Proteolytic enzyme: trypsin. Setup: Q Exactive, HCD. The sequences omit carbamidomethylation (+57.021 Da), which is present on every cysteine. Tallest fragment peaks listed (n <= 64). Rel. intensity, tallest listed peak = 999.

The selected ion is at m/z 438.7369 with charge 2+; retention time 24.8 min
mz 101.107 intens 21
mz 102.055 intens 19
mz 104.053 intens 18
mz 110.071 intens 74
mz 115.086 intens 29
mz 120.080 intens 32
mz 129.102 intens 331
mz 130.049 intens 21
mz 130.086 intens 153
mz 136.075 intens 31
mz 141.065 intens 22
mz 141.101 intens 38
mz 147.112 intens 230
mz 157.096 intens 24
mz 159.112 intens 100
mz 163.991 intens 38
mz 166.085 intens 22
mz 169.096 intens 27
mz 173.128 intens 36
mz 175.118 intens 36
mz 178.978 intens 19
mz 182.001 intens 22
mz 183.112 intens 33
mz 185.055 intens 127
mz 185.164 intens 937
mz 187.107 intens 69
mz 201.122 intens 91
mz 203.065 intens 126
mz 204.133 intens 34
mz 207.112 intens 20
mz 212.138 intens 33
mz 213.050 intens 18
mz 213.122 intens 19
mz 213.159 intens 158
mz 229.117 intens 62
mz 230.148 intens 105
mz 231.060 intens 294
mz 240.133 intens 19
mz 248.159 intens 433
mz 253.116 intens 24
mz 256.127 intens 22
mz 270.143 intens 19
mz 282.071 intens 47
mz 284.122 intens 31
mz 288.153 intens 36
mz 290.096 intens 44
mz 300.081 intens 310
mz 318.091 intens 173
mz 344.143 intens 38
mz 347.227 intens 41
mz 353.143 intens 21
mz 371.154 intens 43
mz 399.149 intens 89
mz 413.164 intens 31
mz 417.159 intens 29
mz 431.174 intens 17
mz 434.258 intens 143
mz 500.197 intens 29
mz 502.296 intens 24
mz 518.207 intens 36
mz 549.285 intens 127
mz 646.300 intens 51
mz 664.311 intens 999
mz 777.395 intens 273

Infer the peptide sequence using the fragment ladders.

At charge 2+, a precursor m/z of 438.7369 gives a neutral mass of 875.459 Da.

y ions: C-terminus first, starting mass water plus a proton (19.018):
y1 147.112: +128.094 = K
y2 248.159: +101.047 = T
y3 347.227: +99.068 = V
y4 434.258: +87.031 = S
y5 549.285: +115.027 = D
y6 664.311: +115.026 = D
y7 777.395: +113.084 = L/I
From the last y ion to the whole peptide (MH+): 99.07 = V

Assigned peptide VIDDSVTK, theoretical mass 875.460 Da. Caveat: nothing in these steps tells L from I.

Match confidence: secure, 99%
Explained peaks:
101.107 imm K
129.102 y1-H2O
130.086 y1-NH3
147.112 y1
159.112 int. SV-CO
169.096 int. SV-H2O
173.128 int. VT-CO
183.112 int. VT-H2O
185.055 int. DS-H2O
185.164 a2
187.107 int. SV
201.122 int. VT
203.065 int. DS
213.159 b2
229.117 int. ID
230.148 y2-H2O
231.060 int. DD
248.159 y2
270.143 int. SVT-H2O
288.153 int. SVT
300.081 int. DDS-H2O
318.091 int. DDS
344.143 int. IDD
347.227 y3
417.159 int. DDSV
431.174 int. IDDS
434.258 y4
549.285 y5
646.300 y6-H2O
664.311 y6
777.395 y7